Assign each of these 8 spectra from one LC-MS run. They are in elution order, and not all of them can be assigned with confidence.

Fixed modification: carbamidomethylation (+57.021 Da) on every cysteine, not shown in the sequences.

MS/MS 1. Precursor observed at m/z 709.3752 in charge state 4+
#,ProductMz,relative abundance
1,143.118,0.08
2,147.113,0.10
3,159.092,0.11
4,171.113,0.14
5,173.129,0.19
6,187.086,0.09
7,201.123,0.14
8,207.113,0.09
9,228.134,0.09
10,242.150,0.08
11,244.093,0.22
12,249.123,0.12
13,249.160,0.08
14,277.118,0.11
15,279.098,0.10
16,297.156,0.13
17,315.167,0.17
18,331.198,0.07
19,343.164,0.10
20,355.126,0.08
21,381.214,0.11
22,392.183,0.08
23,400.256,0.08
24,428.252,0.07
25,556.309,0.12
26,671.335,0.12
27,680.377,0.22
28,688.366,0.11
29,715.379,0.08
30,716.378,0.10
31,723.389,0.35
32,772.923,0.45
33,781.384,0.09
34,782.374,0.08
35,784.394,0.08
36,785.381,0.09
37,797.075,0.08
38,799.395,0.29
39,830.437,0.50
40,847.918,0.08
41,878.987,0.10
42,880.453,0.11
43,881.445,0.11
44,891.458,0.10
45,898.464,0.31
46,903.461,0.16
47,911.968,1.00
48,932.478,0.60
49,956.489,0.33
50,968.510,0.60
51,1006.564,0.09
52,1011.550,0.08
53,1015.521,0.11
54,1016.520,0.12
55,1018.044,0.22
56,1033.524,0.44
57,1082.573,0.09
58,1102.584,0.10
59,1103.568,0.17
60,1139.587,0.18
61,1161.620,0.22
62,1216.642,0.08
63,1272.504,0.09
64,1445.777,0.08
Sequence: IGGSLQDQVIYDVGNLKTPCRPFQK as its M+1 isotope (almost certain, 99%)
Chemical formula: C125H201N35O38S
Calculated mass: 2832.4592 Da
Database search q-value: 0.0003
Order not fixed by the main ion series: I1-G2, G14-L16, P19-Q24
Explained peaks: 911.968 y15(2+), 932.478 y7, 968.510 y16(2+), 830.437 y14(2+), 772.923 y13(2+), 1033.524 y8, 723.389 y12(2+), 898.464 b9, 799.395 b8, 244.093 int(QD), 1018.044 y17(2+), 1161.620 y9, 173.129 int(SL-CO), 1139.587 y19(2+), 315.167 b4, 903.461 y15-NH3(2+), 201.123 int(SL), 171.113 b2, 297.156 b4-H2O, 556.309 b6, 1016.520 y8-H2O+i, 671.335 b7, 881.445 b9-NH3, 1015.521 y8-H2O, 880.453 b9-H2O, 147.113 y1, 279.098 int(YD), 343.164 int(DQV), 228.134 b3, 781.384 b8-H2O, 242.150 int(LQ), 392.183 int(IYD), 1011.550 b10, 782.374 b8-NH3, 400.256 a5, 143.118 a2, 1445.777 y12, 428.252 b5

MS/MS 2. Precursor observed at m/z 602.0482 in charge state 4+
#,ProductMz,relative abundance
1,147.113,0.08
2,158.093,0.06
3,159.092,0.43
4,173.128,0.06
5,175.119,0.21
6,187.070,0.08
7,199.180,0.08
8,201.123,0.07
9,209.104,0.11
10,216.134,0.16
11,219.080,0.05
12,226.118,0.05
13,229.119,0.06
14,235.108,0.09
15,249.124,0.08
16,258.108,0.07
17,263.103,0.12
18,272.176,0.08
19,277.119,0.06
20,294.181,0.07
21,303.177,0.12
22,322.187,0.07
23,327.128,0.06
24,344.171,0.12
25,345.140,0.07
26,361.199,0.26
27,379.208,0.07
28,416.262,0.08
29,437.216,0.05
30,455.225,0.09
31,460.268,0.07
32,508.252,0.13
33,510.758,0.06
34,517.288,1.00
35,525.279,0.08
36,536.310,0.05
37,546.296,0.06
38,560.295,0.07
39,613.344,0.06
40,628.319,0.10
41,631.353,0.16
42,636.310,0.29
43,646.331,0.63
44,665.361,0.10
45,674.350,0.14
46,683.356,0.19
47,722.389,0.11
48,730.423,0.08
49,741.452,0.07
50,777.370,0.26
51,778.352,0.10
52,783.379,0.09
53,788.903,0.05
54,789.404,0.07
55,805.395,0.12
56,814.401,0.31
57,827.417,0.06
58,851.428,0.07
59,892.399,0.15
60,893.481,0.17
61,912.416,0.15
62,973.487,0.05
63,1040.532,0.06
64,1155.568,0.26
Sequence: EGASKPPKAGDVLDFDMEGVWR as its M+1 isotope (almost certain, 99%)
Chemical formula: C106H162N28O34S
Calculated mass: 2403.1529 Da
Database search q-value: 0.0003
Order not fixed by the main ion series: E1-G2, K5-D14
Explained peaks: 517.288 y4, 646.331 y5, 159.092 imm. W, 814.401 b16(2+), 777.370 y6, 361.199 y2, 175.119 y1, 683.356 b14(2+), 216.134 int(SK), 892.399 y7, 674.350 b14-H2O(2+), 263.103 int(DF), 344.171 y2-NH3, 805.395 b16-H2O(2+), 628.319 y5-H2O, 235.108 int(DF-CO), 455.225 b5-H2O, 187.070 b2, 460.268 y3, 560.295 b12-H2O(2+), 345.140 b4, 201.123 int(LD-CO), 258.108 b3, 327.128 b4-H2O, 510.758 b11-H2O(2+), 229.119 int(LD), 158.093 y1-NH3

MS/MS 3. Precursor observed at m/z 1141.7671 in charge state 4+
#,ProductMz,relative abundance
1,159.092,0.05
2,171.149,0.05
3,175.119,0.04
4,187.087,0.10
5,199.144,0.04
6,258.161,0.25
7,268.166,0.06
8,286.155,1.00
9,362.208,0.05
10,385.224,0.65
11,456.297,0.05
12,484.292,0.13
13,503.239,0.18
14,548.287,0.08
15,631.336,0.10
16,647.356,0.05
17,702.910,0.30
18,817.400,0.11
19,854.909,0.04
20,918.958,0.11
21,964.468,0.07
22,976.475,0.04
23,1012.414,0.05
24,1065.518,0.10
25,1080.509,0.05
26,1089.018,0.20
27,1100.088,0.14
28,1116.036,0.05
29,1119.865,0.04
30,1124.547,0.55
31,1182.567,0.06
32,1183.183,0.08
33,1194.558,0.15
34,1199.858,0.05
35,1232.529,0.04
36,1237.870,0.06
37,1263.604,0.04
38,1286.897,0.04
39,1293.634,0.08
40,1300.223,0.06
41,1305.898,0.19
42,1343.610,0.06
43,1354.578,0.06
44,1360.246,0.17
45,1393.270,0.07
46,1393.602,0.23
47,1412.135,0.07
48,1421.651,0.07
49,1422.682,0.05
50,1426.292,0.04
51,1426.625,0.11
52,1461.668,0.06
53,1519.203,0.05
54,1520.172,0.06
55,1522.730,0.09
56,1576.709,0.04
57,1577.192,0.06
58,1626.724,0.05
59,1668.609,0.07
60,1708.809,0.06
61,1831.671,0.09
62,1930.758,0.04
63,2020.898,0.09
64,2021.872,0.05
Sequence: VWVVYGFNGCEVDDVHCYDPAQDKWTQVETFGEKPCAR as its M+2 isotope (about even, 55%); alternatively VWVVYGFN(deam)GCEVDDVHCYDPAQDKWTQVETFGEKPCAR as its M+1 isotope (about even, 45%)
The 1 Da shift has two readings: isotope or deamidation.
Explained peaks (top candidate): 286.155 b2, 385.224 b3, 1124.547 y19(2+), 258.161 a2, 1393.602 y35(3+)+i, 1305.898 y33(3+), 503.239 y4, 1360.246 y34(3+), 1194.558 y10, 484.292 b4, 918.958 y15(2+), 1426.625 y36(3+)+i, 817.400 y7, 1065.518 y9, 631.336 y5, 1522.730 y13, 548.287 int(WVVY), 1293.634 y11, 1393.270 y35(3+), 1412.135 y23(2+), 964.468 y8, 1354.578 b23-H2O(2+), 1708.809 y14, 1461.668 y24(2+), 1237.870 y31(3+), 1343.610 y22(2+), 159.092 imm. W, 362.208 int(VVY), 456.297 a4, 2021.872 b34-NH3(2+), 1199.858 y30(3+), 171.149 int(VV-CO), 647.356 b5, 1116.036 y19-NH3(2+), 1576.709 y26(2+), 175.119 y1, 199.144 int(VV), 1263.604 y21(2+), 1286.897 y32(3+), 1426.292 y36(3+), 976.475 y16(2+), 854.909 y14(2+)

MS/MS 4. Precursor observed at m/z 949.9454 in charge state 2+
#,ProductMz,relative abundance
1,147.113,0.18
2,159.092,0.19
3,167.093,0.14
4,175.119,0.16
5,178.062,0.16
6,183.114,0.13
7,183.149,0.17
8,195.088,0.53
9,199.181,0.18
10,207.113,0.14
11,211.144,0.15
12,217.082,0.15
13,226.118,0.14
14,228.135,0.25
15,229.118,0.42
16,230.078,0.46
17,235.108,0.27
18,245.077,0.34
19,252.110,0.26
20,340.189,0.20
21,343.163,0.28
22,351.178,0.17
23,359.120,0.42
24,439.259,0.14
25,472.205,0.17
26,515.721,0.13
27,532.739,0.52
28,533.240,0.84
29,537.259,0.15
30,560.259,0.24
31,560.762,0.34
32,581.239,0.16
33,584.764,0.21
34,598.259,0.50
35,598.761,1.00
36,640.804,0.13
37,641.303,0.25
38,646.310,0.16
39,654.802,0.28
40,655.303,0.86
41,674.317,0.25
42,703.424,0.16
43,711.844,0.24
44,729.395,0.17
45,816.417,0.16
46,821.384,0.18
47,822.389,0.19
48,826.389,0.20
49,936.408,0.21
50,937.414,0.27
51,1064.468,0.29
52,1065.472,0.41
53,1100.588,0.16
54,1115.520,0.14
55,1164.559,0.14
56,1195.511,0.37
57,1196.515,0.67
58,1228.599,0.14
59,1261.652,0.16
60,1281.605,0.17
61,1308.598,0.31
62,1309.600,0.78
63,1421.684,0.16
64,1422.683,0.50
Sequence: GHGVWHFDQMLLNDEV as its M+2 isotope (almost certain, 98%)
Chemical formula: C85H121N23O25S
Calculated mass: 1895.8625 Da
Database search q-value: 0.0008
Order not fixed by the main ion series: G1-H2, N13-V16
Explained peaks: 598.761 b10(2+)+i, 655.303 b11(2+)+i, 533.240 b9(2+)+i, 1309.600 b11+i, 1196.515 b10+i, 195.088 b2, 532.739 b9(2+), 598.259 b10(2+), 1422.683 b12+i, 229.118 y2-H2O, 359.120 int(NDE), 1065.472 b9+i, 1195.511 b10, 1308.598 b11, 1064.468 b9, 343.163 int(LND), 654.802 b11(2+), 937.414 b8+i, 252.110 b3, 674.317 b6, 936.408 b8, 159.092 imm. W, 822.389 b7+i, 821.384 b7, 351.178 b4, 472.205 int(LNDE), 1421.684 b12, 537.259 b5, 167.093 a2

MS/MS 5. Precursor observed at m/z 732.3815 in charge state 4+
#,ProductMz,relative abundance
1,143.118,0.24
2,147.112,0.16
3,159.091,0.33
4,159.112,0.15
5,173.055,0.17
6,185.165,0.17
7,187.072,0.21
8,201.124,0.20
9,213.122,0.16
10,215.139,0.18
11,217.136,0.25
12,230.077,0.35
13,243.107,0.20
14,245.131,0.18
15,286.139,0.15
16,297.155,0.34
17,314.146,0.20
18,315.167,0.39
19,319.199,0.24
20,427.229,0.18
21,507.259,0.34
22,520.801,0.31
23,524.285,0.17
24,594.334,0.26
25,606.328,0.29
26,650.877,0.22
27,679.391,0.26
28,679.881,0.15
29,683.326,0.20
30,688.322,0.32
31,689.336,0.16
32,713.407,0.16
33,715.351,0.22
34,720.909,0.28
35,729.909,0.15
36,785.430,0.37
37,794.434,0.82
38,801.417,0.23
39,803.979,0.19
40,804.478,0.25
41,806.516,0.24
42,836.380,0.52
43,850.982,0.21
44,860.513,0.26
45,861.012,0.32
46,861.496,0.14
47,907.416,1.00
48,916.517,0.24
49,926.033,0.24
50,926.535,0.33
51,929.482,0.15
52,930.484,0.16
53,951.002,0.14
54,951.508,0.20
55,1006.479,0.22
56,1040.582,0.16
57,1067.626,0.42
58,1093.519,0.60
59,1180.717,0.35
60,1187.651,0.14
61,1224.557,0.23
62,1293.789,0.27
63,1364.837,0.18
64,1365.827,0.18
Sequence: RKPTVMIVDFLGTELMSVADDVGMTAK as its M+2 isotope (almost certain, 99%)
Chemical formula: C127H214N32O40S3
Calculated mass: 2923.4857 Da
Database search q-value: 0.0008
Order not fixed by the main ion series: R1-M6, I7-D9, G23-M24, T25-A26
Explained peaks: 907.416 y9, 794.434 b14(2+), 1093.519 y11, 836.380 y8, 785.430 b14-H2O(2+), 507.259 y5, 520.801 b9(2+), 606.328 y6, 720.909 b13-H2O(2+), 594.334 b10(2+), 679.391 b12(2+), 319.199 y3, 1224.557 y12, 650.877 b11(2+), 1006.479 y10, 187.072 int(AD), 850.982 b15(2+), 201.124 y2-NH3, 951.508 b17-NH3(2+), 245.131 y5-H2O(2+), 713.407 b6, 1040.582 b9, 147.112 y1, 729.909 b13(2+), 286.139 int(VAD), 951.002 b17-H2O(2+), 1187.651 b10

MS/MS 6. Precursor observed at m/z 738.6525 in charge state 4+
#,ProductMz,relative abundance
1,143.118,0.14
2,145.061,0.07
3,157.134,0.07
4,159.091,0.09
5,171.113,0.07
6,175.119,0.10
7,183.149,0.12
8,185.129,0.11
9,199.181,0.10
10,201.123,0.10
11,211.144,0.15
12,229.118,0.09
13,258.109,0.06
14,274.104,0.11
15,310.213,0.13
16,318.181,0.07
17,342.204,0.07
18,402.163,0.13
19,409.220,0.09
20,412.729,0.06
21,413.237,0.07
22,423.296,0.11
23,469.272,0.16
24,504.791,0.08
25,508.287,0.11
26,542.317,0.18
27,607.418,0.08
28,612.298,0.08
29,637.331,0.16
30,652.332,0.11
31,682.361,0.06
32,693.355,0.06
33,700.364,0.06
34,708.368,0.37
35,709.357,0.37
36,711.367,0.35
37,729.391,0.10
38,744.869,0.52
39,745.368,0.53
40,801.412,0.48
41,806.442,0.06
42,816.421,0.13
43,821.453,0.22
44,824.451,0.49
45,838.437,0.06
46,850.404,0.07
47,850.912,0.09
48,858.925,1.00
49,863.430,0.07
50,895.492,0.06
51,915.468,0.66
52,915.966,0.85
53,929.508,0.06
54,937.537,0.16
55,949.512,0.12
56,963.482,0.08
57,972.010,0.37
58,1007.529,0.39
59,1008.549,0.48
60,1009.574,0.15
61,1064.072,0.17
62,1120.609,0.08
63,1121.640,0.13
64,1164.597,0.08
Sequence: not identified

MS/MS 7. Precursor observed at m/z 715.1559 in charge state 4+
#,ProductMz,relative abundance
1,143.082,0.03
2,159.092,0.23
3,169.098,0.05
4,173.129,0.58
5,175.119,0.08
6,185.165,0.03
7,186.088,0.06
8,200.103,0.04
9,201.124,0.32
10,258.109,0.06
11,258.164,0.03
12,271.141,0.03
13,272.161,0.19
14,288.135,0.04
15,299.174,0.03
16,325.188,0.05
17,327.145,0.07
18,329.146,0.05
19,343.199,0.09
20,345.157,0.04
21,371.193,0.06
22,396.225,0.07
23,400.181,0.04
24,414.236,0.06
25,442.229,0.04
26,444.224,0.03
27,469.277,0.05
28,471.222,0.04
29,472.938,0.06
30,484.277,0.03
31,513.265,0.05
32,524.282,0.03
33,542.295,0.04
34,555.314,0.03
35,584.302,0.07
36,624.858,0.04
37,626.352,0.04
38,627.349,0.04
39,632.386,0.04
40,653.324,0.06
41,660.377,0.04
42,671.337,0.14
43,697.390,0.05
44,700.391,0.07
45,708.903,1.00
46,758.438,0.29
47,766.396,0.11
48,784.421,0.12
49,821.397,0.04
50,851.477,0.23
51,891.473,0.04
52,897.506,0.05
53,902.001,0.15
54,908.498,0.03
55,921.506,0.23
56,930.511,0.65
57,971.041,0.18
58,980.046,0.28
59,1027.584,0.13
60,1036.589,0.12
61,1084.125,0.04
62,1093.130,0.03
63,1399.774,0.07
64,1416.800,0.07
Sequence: SLAAAGAEILVGTWVPALNIFETSLRR as its M+2 isotope (almost certain, 99%)
Chemical formula: C130H211N35O37
Calculated mass: 2854.5705 Da
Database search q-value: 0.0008
Order not fixed by the main ion series: S1-L2, G6-A7, L18-I20, F21-E22, T23-R26
Explained peaks: 708.903 y12(2+), 930.511 y16(2+), 173.129 a2, 201.124 b2, 758.438 y13(2+), 980.046 y17(2+), 921.506 y16-H2O(2+), 851.477 y14(2+), 159.092 imm. W, 272.161 b3, 971.041 y17-H2O(2+), 902.001 y15(2+), 671.337 b8, 1027.584 y18-H2O(2+), 1036.589 y18(2+), 784.421 b9, 343.199 b4, 175.119 y1, 1416.800 y12, 327.145 int(GTW-H2O), 700.391 y12-NH3(2+), 396.225 b5-H2O, 1399.774 y12-NH3, 414.236 b5, 258.109 int(GAE), 653.324 b8-H2O, 472.938 y12(3+), 371.193 int(GAEI), 329.146 int(AGAE), 897.506 b10, 325.188 b4-H2O, 169.098 int(PA), 1084.125 y19-H2O(2+), 288.135 int(TW), 345.157 int(GTW), 542.295 b7, 660.377 y11(2+), 200.103 int(AAG), 624.858 y10(2+), 632.386 y5, 891.473 y7-NH3, 143.082 int(AA), 908.498 y7, 1093.130 y19(2+), 299.174 int(ALN), 271.141 int(AAAG), 524.282 b7-H2O, 444.224 int(VGTW)

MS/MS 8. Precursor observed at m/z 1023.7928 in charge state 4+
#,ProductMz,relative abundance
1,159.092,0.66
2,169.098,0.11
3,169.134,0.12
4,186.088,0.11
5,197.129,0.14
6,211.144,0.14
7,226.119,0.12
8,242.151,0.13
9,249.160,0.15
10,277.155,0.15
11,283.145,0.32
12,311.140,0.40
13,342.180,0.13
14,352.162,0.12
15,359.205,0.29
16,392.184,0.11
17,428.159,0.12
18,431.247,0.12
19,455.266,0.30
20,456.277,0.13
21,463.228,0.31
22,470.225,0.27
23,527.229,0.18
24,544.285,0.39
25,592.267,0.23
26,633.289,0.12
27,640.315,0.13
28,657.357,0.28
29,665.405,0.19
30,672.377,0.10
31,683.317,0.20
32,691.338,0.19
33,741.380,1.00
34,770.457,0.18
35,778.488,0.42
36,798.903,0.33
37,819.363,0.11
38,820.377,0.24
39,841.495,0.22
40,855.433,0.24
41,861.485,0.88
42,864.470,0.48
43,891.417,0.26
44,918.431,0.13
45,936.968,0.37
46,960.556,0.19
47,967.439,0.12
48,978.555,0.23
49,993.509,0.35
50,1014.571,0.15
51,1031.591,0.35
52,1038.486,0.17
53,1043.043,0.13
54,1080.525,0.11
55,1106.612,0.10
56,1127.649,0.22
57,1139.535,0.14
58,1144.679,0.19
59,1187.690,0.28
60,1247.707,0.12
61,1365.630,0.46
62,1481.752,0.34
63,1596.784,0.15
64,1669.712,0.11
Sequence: FYVPPFLPIIPVTGDYWVLYIDPDYQHALIGQPSR as its M+2 isotope (highly likely, 90%)
Chemical formula: C200H285N43O50
Calculated mass: 4089.1080 Da
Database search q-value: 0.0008
Order not fixed by the main ion series: F1-Y2, V3-L7, P8-I10, P11-W17, P23-Y25, G31-Q32, P33-R35
Explained peaks: 741.380 y13(2+), 159.092 imm. W, 864.470 b7, 311.140 b2, 544.285 y5, 936.968 y16(2+), 993.509 y17(2+), 1481.752 y13, 798.903 y14(2+), 283.145 a2, 455.266 int(PPFL), 359.205 y3, 1187.690 b10, 470.225 int(PVTGD), 855.433 y15(2+), 978.555 y9, 841.495 y8, 665.405 int(PPFLPI), 770.457 y7, 1596.784 y14, 249.160 int(LY-CO), 277.155 int(LY), 197.129 int(VP), 211.144 int(LP), 1043.043 y18(2+), 342.180 y3-NH3, 169.134 int(VP-CO), 226.119 int(QP), 633.289 int(PVTGDY), 392.184 int(YID), 186.088 int(GQ), 1106.612 y10

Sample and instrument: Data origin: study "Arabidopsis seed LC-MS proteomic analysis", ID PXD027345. Material from Arabidopsis thaliana was analysed. Recorded for this sample: strain: Columbia-0; material: germinating seeds; genotype: wild type; extract: total protein, chloroform/methanol precipitation, tryptic digest. The digestion used trypsin. MS2 spectra: HCD, acquired on Q Exactive HF.